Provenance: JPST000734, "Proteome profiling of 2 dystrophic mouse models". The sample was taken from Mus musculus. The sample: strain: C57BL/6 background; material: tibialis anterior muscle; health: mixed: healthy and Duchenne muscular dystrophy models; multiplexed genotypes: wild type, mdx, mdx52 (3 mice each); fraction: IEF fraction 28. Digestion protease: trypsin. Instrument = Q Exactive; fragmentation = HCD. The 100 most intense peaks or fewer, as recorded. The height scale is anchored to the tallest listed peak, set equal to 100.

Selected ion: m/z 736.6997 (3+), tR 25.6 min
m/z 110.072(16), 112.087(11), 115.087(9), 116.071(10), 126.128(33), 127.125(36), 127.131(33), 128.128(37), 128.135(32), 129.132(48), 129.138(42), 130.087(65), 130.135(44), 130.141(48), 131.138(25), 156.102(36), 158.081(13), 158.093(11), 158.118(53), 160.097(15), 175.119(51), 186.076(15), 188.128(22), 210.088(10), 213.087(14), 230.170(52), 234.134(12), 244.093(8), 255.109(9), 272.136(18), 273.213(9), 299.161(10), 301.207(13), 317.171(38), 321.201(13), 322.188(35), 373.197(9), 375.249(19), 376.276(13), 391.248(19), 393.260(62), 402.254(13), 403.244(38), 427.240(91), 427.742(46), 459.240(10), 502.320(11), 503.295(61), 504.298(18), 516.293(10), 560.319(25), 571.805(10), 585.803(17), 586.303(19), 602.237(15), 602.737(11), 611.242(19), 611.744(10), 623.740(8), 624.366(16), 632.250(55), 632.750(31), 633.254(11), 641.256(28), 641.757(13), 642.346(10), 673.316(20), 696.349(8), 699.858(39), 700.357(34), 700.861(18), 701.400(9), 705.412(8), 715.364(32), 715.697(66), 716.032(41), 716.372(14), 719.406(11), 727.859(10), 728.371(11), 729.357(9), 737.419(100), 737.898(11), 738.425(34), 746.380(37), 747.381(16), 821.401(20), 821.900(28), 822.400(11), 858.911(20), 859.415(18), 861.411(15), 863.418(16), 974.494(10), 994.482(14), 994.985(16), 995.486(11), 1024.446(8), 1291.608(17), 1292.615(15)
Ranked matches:
#1 [TMT6plex]-ATM[Oxidation]RPDSTEIDQDTINR	95%
Modifications: a TMT 6/10/11-plex tag on the N-terminus and oxidation on M3
Calculated mass: 2207.0691 Da
Matched intensity: 41%
Bond coverage: 8 of 16
Protein's organism: Mus musculus
Precursor neutral mass: 2207.077 Da
Peptide ends: one end was not made by the enzyme
Order not shown by the fragments: M3-D6, S7-E9, Q12-D13, T14-N16
Fragment assignments: 175.119 y1, 503.295 y4, 746.380 y6, 861.411 y7, 974.494 y8, 1291.608 y11, 301.207 b1, 402.254 b2, 459.240 b6²⁺, 158.093 y1-NH3, 272.136 y2-NH3, 728.371 y6-H2O, 729.357 y6-NH3, 821.401 y14-H2O²⁺, 821.900 y14-NH3²⁺, 273.213 a1, 715.364 p-CH4SO³⁺, 112.087 R-NH3 immonium, 230.170 tag ion, 126.128 reporter ion, 127.125 reporter ion, 127.131 reporter ion, 128.128 reporter ion, 128.135 reporter ion, 129.132 reporter ion, 129.138 reporter ion, 130.135 reporter ion, 130.141 reporter ion, 131.138 reporter ion, 504.298 y4 isotope, 715.697 p-CH4SO³⁺ isotope, 716.032 p-CH4SO³⁺ 2nd isotope, 716.372 p-CH4SO³⁺ 3rd isotope, 747.381 y6 isotope, 822.400 y14-NH3²⁺ isotope, 1292.615 y11 isotope